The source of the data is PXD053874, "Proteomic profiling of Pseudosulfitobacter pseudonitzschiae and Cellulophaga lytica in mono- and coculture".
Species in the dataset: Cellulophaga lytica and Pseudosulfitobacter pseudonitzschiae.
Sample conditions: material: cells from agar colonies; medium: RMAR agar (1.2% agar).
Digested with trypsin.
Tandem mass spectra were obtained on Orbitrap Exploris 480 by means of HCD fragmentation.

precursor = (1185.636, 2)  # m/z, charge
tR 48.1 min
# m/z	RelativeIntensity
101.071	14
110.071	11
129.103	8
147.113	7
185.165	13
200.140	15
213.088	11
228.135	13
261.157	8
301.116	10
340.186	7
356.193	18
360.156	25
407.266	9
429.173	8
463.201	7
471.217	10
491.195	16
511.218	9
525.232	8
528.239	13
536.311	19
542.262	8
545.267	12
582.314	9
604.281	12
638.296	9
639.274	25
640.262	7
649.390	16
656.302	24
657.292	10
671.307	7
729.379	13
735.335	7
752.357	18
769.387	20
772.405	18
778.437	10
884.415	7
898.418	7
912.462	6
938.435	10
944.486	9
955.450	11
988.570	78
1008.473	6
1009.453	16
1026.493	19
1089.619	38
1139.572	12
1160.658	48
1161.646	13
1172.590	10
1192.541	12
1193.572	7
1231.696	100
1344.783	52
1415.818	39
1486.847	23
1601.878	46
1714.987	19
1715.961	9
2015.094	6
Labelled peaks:
101.071 imm Q
129.103 y1-H2O
147.113 y1
200.140 a2
228.135 b2
301.116 int QDG
340.186 int PLE
356.193 b3
407.266 y3
429.173 int QDGQ
471.217 b4
511.218 b5-NH3
528.239 b5
536.311 y4
582.314 int PLEIE
638.296 b6-H2O
639.274 b6-NH3
649.390 y5
656.302 b6
729.379 int PLEIEF
752.357 b7-NH3
769.387 b7
778.437 y6
884.415 b8
938.435 b9-NH3
955.450 b9
988.570 y8
1008.473 b10-H2O
1009.453 b10-NH3
1026.493 b10
1089.619 y9
1139.572 b11
1160.658 y10
1193.572 b12-NH3
1231.696 y11
1344.783 y12
1415.818 y13
1486.847 y14
1601.878 y15
1714.987 y16
2015.094 y19
Matches: {"NLQDGQIDAAIAATPLEIEFIK": "99%"}
Modifications: none
Formula: C106H172N26O35
Monoisotopic mass: 2369.2478 Da
Share of listed intensity explained: 77%
Bond coverage: 18 of 21
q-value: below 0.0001
Organism: Cellulophaga lytica
Observed mass: 2369.257 Da
Order taken from the database: N1-L2, P15-L16, F20-I21